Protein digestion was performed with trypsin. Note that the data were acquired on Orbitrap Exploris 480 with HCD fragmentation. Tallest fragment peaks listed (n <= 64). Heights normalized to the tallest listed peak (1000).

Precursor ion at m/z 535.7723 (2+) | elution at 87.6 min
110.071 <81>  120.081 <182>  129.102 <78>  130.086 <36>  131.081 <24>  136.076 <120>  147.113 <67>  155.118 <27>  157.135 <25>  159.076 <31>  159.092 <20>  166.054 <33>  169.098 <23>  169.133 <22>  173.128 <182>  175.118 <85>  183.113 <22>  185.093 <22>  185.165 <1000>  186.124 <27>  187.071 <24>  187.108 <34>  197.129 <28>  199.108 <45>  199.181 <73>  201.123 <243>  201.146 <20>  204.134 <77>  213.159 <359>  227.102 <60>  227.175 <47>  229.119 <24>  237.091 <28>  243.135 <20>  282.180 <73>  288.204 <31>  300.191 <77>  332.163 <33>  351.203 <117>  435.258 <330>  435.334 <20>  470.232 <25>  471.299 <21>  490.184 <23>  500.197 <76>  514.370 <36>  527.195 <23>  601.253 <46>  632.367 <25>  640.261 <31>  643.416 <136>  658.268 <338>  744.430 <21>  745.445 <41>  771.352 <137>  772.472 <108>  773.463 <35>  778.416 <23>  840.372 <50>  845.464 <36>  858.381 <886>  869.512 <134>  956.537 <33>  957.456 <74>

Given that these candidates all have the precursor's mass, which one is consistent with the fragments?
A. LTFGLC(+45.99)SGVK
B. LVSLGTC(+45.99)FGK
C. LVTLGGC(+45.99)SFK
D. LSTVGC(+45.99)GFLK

Answer: B (LVSLGTC(+45.99)FGK). Matched b and y ion counts: 2 for A, 11 for B, 4 for C and 3 for D.

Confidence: 0.99
Ion assignments:
a2 185.165
y8 858.381
b2 213.159
y6 658.268
internal SL 201.123
imm. F 120.081
internal SL-CO 173.128
y7 771.352
y3 351.203
y1-H2O 129.102
b3 300.191
y2 204.134
y4 500.197
y9 957.456
b3-H2O 282.180
y1 147.113
y8-H2O 840.372
y5 601.253
y1-NH3 130.086
y2-NH3 187.108
y6-H2O 640.261
internal GT 159.076
y2-H2O 186.124
internal GT-CO 131.081
internal SL-H2O 183.113